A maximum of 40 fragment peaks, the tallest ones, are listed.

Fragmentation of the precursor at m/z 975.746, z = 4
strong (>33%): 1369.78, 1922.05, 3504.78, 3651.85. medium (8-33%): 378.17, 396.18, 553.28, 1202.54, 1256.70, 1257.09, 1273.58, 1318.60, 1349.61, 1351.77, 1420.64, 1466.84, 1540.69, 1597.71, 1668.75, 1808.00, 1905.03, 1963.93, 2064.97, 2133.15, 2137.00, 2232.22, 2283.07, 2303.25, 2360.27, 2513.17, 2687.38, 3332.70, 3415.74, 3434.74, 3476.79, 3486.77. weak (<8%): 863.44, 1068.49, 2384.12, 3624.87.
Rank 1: SLSWADLVQKKIPPPFNPNVAGPDDIRNFDTAFTE
Reliability: high, 90%
Modified residues: none
Formula: C178H267N45O54
Theoretical neutral mass: 3898.9530 Da
Matched intensity: 79%
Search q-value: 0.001
Species: Homo sapiens
Marked peaks:
y3-H2O: 378.17
y3: 396.18
int PPPFN: 553.28
b11: 1256.70
y23-H2O++: 1257.09
b12-H2O: 1351.77
b12: 1369.78
b13: 1466.84
y13: 1540.69
y14: 1597.71
y15: 1668.75
b16: 1808.00
b17-NH3: 1905.03
b17: 1922.05
b19: 2133.15
b20: 2232.22
b21: 2303.25
b22: 2360.27
y23-H2O: 2513.17
b25: 2687.38
b30: 3332.70
b31-H2O: 3415.74
a32: 3476.79
b32-H2O: 3486.77
b32: 3504.78
b33: 3651.85

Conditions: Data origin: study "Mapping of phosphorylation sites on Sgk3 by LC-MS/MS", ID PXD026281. This one is from Homo sapiens. Recorded for this sample: strain: Sf9 insect cells (expression host); material: purified recombinant Sgk3 protein; extract: GluC digest. Proteolysis was carried out with Glu-C. The instrument used was Q Exactive. Processing: isotope clusters collapsed and converted to charge 1; other peaks left as measured.